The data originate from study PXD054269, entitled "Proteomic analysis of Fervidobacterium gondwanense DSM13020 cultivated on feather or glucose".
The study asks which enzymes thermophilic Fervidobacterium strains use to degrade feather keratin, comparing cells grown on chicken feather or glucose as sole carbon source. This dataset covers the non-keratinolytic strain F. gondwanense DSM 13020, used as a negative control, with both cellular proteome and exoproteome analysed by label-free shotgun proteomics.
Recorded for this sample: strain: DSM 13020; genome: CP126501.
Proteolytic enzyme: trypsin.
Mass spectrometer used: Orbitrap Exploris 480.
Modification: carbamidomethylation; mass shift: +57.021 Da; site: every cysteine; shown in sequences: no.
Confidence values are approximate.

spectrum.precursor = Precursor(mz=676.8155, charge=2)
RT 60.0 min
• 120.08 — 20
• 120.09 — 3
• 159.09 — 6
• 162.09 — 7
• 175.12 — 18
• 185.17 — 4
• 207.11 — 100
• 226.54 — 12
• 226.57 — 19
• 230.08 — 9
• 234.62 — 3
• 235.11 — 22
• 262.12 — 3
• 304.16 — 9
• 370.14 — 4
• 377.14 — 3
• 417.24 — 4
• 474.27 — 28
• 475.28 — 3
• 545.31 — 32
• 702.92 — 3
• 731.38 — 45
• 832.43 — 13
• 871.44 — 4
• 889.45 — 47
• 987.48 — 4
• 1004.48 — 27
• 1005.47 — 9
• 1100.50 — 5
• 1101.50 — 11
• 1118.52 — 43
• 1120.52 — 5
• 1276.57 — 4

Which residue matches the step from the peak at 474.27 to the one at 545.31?
A difference of 71.04 is observed; it matches alanine (A), residue mass 71.04.

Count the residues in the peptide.
12 residues in total.

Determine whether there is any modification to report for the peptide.
No reportable modification.

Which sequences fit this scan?
SFNDGTWAGIER
Chance of being right: 99%

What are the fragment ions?
120.08 is Imm-F; 159.09 is Imm-W; 175.12 is y1; 207.11 is a2; 230.08 is internal ND; 235.11 is b2; 262.12 is internal FN; 304.16 is y2; 377.14 is internal FND; 417.24 is y3; 474.27 is y4; 545.31 is y5; 731.38 is y6; 832.43 is y7; 871.44 is y8-H2O; 889.45 is y8; 1004.48 is y9; 1100.50 is y10-H2O; 1101.50 is y10-NH3; 1118.52 is y10